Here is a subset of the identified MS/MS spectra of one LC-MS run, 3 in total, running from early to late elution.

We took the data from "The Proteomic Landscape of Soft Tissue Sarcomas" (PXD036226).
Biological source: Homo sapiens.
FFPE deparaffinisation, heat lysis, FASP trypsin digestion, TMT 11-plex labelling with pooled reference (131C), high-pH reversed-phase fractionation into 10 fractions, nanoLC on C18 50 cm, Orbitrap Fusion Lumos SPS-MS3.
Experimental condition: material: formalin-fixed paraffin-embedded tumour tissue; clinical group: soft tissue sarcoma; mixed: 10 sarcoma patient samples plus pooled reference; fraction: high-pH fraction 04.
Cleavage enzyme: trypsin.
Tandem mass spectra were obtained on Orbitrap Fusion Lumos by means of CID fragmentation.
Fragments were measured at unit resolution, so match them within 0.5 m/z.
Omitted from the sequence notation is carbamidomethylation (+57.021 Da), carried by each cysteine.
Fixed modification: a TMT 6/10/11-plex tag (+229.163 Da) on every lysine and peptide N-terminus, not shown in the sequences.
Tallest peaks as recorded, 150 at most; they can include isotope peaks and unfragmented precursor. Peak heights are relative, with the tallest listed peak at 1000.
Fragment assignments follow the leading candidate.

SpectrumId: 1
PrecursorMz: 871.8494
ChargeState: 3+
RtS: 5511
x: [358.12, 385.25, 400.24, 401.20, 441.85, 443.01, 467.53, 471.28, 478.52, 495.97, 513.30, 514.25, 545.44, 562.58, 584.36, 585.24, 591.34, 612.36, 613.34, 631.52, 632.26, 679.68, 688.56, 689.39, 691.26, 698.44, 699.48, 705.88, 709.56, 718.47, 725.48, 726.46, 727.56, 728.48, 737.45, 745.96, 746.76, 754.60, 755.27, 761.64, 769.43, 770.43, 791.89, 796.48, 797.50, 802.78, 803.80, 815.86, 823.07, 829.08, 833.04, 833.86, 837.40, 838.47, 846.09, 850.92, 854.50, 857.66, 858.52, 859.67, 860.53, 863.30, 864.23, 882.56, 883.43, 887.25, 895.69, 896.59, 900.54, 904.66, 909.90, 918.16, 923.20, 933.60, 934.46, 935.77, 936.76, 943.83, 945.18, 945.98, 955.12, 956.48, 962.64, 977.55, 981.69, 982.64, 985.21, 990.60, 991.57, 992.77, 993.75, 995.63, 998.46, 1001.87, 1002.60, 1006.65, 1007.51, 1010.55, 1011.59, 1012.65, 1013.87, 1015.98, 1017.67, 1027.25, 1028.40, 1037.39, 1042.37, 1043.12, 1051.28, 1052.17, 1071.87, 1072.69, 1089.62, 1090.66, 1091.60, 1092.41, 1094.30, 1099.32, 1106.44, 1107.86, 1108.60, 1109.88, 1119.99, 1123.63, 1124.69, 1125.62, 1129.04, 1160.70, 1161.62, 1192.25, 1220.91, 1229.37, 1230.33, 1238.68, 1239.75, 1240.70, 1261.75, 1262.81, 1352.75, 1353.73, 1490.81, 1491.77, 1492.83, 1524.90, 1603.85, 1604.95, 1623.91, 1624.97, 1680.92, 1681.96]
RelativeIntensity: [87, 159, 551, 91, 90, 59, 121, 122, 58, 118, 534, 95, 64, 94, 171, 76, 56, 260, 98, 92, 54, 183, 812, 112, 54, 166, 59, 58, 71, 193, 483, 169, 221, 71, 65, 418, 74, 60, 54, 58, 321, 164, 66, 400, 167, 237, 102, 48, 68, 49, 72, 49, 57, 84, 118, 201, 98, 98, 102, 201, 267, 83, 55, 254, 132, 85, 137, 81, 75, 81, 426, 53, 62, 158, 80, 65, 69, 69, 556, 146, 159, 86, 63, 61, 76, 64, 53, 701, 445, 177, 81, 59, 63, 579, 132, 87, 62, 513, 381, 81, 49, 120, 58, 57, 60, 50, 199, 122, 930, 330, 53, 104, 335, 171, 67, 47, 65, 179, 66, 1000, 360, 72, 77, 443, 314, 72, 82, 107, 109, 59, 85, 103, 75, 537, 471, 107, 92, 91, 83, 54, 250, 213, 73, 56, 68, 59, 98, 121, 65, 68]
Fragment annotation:
- y4+, 400.24
- y5+, 513.30
- y6+, 612.36
- y7+, 725.48
- y8+, 796.48
- y9+, 933.60
- y10+, 990.60
- y10++, 495.97
- y11+, 1089.62
- y11++, 545.44
- y12+, 1160.70
- y13+, 1261.75
- y13++, 631.52
- y14++, 688.56
- y15+, 1490.81
- y15++, 745.96
- y16+, 1603.85
- y18++, 923.20
- b1+, 358.12
- b2+, 471.28
- b3+, 584.36
- b4+, 698.44
- b5+, 769.43
- b6+, 882.56
- b7+, 1010.55
- b8+, 1123.63
- b9+, 1238.68
- b10+, 1352.75
- b11++, 727.56
- b12+, 1524.90
- b13+, 1623.91
- b14+, 1680.92
- b15++, 909.90
- b16++, 945.18
- b17++, 1001.87
- b18++, 1051.28
- b19++, 1107.86
- y20-H2O++, 1006.65
- b11-H2O++, 718.47
- a6+, 854.50
- y4+ isotope, 401.20
- y5+ isotope, 514.25
- b3+ isotope, 585.24
- y6+ isotope, 613.34
- b4+ isotope, 699.48
- y7+ isotope, 726.46
- b5+ isotope, 770.43
- y8+ isotope, 797.50
- b6+ isotope, 883.43
- y9+ isotope, 934.46
- y10+ isotope, 991.57
- b7+ isotope, 1011.59
- y11+ isotope, 1090.66
- b8+ isotope, 1124.69
- b9+ isotope, 1239.75
- y13+ isotope, 1262.81
- b10+ isotope, 1353.73
- y15+ isotope, 1491.77
- y16+ isotope, 1604.95
- b13+ isotope, 1624.97
- b14+ isotope, 1681.96
ID: QLINALQIN(+0.98)NTAVGHALVLPAGR
Chance of being right: 0.90
Could also be: QLINALQINN(+0.98)TAVGHALVLPAGR (0.05)
Positional isomers that this scan does not fully resolve.
Precursor error: +11.4 ppm | Stretches of unproven order: P20-R23

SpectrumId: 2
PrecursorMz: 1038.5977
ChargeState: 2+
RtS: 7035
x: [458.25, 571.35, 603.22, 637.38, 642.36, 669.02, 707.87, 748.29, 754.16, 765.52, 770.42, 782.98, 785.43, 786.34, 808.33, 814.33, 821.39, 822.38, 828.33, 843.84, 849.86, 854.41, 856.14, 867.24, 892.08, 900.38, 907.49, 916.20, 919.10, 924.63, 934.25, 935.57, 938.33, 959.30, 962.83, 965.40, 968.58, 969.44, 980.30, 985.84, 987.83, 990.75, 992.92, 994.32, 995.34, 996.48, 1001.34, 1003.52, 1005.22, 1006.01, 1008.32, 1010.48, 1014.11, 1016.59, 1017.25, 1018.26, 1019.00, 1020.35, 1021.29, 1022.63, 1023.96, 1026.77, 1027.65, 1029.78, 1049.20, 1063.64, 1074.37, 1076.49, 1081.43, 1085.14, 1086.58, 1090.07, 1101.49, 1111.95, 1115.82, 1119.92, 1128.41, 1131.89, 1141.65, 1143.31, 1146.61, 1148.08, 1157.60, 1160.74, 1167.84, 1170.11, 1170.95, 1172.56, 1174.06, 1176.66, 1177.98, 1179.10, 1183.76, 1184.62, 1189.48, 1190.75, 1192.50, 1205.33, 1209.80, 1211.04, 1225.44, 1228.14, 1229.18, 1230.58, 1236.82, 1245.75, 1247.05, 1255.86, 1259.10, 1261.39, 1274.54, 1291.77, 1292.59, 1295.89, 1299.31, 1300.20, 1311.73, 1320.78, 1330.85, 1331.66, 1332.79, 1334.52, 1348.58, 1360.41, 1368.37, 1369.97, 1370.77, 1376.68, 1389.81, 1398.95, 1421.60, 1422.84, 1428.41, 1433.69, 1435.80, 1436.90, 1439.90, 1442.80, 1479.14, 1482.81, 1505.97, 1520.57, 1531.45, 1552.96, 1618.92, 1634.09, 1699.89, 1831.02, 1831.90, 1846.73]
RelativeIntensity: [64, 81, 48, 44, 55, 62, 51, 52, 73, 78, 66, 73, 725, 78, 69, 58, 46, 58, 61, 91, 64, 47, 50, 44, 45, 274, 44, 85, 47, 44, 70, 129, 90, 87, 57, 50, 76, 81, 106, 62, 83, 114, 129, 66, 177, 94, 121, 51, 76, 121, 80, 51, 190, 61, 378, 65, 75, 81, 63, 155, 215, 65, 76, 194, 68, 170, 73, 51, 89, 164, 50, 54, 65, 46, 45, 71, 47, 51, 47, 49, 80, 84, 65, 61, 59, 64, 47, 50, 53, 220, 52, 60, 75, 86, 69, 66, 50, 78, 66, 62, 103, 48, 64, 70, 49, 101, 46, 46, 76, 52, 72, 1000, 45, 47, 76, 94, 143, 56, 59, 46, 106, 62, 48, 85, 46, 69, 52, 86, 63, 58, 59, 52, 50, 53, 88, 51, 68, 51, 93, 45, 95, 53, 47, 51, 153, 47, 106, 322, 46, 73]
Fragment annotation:
- y4+, 458.25
- y5+, 571.35
- y7+, 785.43
- y8+, 900.38
- y10+, 1141.65
- y12+, 1311.73
- y14+, 1552.96
- y15+, 1699.89
- b3+, 637.38
- b4+, 765.52
- b5+, 822.38
- b6+, 935.57
- b7+, 1063.64
- b8+, 1176.66
- b9+, 1291.77
- b11+, 1505.97
- b12+, 1618.92
- b14+, 1831.02
- precursor-H2O++, 1029.78
- y7+ isotope, 786.34
- b9+ isotope, 1292.59
- b14+ isotope, 1831.90
ID: FFLQGIQLN(+0.98)TILPDAR
Chance of being right: 0.99
Precursor error: +9.2 ppm | Stretches of unproven order: T10-I11, P13-D14, A15-R16

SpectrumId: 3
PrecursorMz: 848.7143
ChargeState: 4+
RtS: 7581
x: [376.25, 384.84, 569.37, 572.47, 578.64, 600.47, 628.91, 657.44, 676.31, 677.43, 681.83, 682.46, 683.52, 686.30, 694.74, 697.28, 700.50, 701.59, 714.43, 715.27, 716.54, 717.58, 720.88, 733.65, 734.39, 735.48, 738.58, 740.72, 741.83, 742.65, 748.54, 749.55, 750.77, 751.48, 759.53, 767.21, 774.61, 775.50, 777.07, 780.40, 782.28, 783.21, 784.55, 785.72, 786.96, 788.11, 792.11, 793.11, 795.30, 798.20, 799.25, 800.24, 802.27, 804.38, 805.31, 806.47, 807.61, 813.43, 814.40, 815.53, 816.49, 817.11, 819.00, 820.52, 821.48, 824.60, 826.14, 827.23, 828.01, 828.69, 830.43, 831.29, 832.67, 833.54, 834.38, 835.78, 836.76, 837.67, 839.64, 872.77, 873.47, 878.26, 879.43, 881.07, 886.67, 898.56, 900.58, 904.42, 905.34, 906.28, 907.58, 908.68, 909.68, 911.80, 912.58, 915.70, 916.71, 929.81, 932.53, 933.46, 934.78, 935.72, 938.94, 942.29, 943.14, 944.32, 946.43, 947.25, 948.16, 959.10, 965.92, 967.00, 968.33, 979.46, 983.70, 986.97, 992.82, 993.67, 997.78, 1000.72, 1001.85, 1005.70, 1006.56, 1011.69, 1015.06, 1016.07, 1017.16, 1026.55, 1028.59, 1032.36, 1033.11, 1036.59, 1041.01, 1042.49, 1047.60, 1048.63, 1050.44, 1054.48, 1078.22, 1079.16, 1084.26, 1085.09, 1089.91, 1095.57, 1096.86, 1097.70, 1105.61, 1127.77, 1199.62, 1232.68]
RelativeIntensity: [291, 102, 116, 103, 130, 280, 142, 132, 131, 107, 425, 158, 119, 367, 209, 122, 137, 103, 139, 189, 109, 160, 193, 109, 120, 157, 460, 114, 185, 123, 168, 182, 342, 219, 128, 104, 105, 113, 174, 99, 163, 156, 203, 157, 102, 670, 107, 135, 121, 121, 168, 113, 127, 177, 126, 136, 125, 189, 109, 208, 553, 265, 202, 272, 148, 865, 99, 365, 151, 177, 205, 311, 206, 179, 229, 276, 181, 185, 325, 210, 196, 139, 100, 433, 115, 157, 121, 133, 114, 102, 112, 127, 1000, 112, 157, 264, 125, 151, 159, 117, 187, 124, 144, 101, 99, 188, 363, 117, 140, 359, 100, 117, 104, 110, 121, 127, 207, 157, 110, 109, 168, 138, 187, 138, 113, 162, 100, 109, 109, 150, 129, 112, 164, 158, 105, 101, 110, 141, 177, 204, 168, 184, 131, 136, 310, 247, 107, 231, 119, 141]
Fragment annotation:
- y1+, 376.25
- y10++, 686.30
- y13++, 881.07
- y14++, 909.68
- y15++, 959.10
- y17++, 1096.86
- b7+, 912.58
- b10+, 1199.62
- b12++, 738.58
- b13++, 788.11
- b14++, 816.49
- b16++, 946.43
ID: IGALQEASEAYLVGLFEDTNLCAIHAK
Chance of being right: 0.90
Precursor error: +11.2 ppm | Cleavage: one end was not made by the enzyme | Stretches of unproven order: I1-A7, S8-A10, Y11-L12, L15-F16, D18-A26